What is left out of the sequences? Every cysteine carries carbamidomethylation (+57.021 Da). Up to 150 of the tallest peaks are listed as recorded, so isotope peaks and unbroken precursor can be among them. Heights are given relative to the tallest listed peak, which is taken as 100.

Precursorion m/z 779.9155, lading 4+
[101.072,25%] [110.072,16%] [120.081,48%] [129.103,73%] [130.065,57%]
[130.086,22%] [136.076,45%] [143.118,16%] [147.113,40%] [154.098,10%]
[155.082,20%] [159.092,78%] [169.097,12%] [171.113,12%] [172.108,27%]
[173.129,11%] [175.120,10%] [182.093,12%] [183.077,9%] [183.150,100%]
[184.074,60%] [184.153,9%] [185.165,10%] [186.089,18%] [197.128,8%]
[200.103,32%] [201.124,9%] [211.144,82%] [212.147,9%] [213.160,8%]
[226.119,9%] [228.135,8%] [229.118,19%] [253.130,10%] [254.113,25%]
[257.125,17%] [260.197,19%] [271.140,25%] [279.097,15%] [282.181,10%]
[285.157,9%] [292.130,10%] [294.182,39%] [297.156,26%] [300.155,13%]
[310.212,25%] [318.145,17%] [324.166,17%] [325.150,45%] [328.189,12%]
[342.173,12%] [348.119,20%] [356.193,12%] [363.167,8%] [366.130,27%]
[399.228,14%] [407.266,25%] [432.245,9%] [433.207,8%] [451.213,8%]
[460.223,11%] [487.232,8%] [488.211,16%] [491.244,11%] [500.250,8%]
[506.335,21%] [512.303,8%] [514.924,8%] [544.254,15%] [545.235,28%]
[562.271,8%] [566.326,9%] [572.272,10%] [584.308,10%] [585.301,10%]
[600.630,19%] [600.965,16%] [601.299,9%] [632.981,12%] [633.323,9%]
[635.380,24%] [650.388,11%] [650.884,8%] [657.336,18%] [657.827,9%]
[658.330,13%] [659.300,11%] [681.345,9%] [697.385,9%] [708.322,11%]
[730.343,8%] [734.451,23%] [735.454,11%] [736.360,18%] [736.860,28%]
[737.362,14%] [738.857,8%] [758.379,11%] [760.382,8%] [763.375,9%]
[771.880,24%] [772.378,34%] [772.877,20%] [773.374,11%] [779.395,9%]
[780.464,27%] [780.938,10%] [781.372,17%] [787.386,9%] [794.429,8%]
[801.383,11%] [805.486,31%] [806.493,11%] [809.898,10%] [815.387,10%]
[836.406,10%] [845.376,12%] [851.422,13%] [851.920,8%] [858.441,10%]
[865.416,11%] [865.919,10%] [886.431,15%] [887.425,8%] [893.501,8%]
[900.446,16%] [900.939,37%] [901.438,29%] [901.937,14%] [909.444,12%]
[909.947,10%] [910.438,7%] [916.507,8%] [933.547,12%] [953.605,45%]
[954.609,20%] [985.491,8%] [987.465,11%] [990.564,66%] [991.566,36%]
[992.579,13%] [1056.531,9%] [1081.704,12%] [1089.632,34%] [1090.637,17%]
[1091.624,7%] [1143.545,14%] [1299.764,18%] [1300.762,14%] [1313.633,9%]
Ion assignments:
147.11 → y1 +K
294.18 → y2 +F
407.27 → y3 +L
506.34 → y4 +V
635.38 → y5 +E
734.45 → y6 +V
805.49 → y7 +A
933.55 → y8 +Q
990.56 → y9 +G
1089.63 → y10 +V
1299.76 → y12 +PL
650.39 → y12++
200.10 → b2 +QA
271.14 → b3 +A
342.17 → b4 +A
562.27 → b6 +YG
681.35 → b15++
909.44 → b19++
129.10 → y1-H2O
130.09 → y1-NH3
916.51 → y8-NH3
182.09 → b2-H2O
183.08 → b2-NH3
253.13 → b3-H2O
254.11 → b3-NH3
324.17 → b4-H2O
325.15 → b4-NH3
487.23 → b5-H2O
488.21 → b5-NH3
544.25 → b6-H2O
545.24 → b6-NH3
657.34 → b7-H2O
736.36 → b16-H2O++
736.86 → b16-NH3++
771.88 → b17-H2O++
772.38 → b17-NH3++
865.42 → b18-NH3++
900.45 → b19-H2O++
900.94 → b19-NH3++
101.07 → a1
172.11 → a2
143.12 → int(GI-CO)
169.10 → int(AP)
171.11 → int(GI)
183.15 → int(PL-CO)
185.17 → int(LV-CO)
186.09 → int(GQ)
201.12 → int(VE-CO)
211.14 → int(PL)
213.16 → int(LV)
228.14 → int(GIG)
229.12 → int(VE)
257.13 → int(GQA)
282.18 → int(APL)
285.16 → int(VGQ)
292.13 → int(AYG)
300.16 → int(AVE)
310.21 → int(PLV)
328.19 → int(VEV)
356.19 → int(VGQA)
363.17 → int(AAYG)
110.07 → imm. H
120.08 → imm. F
136.08 → imm. Y
159.09 → imm. W
184.15 → int(PL-CO) iso1
212.15 → int(PL) iso1
650.88 → y12++ iso1
735.45 → y6 iso1
737.36 → b16-NH3++ iso1
772.88 → b17-NH3++ iso1
773.37 → b17-NH3++ iso2
806.49 → y7 iso1
865.92 → b18-NH3++ iso1
901.44 → b19-NH3++ iso1
901.94 → b19-NH3++ iso2
909.95 → b19++ iso1
991.57 → y9 iso1
1090.64 → y10 iso1
1300.76 → y12 iso1
Candidates:
#1 QAAAYGIGVAAHHGGQAWAPLVGQAVEVLFK (0.99)
PTMs: none; Formula: C144H218N40O38; Monoisotopic mass: 3115.6356 Da; Error: -0.9 ppm; Explained intensity: 65%; Bonds covered: 16 of 30; Organism: Neurospora crassa; Order not shown by the fragments: Q1-A2, Y5-G6, I7-G15, Q16-A19, P20-L21

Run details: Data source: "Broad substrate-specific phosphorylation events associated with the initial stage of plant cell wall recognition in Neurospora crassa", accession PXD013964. The sample was taken from Neurospora crassa. The peptides come from proteins digested with trypsin. Source instrument: Q Exactive.